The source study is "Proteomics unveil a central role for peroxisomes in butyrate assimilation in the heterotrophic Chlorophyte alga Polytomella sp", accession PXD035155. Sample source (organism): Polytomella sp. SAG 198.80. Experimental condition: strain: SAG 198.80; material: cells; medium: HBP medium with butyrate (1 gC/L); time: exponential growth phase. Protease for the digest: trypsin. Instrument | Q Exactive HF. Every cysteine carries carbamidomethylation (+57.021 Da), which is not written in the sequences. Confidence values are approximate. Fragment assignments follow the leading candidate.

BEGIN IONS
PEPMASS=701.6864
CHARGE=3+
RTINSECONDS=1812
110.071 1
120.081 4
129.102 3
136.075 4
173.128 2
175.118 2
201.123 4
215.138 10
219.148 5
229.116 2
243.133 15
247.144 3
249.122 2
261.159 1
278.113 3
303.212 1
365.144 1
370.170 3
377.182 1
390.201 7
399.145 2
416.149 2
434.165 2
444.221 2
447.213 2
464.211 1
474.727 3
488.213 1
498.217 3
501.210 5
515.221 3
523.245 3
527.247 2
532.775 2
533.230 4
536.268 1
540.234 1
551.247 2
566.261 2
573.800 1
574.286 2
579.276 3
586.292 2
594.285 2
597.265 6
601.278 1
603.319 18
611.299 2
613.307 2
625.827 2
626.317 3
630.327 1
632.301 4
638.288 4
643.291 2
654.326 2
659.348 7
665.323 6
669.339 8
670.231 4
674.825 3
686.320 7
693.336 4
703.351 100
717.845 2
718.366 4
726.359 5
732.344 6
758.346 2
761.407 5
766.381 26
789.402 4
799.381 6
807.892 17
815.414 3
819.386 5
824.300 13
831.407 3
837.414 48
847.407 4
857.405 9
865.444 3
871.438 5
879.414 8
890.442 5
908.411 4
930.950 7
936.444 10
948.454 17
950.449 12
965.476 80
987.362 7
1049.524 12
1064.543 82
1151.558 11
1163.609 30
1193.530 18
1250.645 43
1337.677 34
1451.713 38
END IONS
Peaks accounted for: imm. F at 120.081; y1-H2O at 129.102; imm. Y at 136.075; a2 at 215.138; internal FV-CO at 219.148; b2 at 243.133; internal FV at 247.144; internal YN at 278.113; y2 at 303.212; internal YNS at 365.144; internal VYN at 377.182; b3 at 390.201; internal VYNS at 464.211; y8-NH3(2+) at 474.727; y9(2+) at 532.775; y10-NH3(2+) at 573.800; y5-NH3 at 586.292; y5 at 603.319; y11(2+) at 625.827; y12(2+) at 669.339; y13-NH3(2+) at 717.845; y13(2+) at 726.359; b6 at 766.381; y14-NH3(2+) at 799.381; y14(2+) at 807.892; y7 at 837.414; y16(2+) at 930.950; y8-NH3 at 948.454; y8 at 965.476; y9 at 1064.543; y10 at 1163.609; y11 at 1250.645; b12 at 1337.677; y13 at 1451.713
First choice: IEFVYNSSVVQAYGNERK
Estimated confidence: 99%
Mods: none
Chemical formula: C94H143N25O30
Precursor error: -2.8 ppm
Share of listed intensity explained: 59%
Protein: Thioredoxin reductase (PPAR00522_LOCUS14287, A0A7S0V3V0)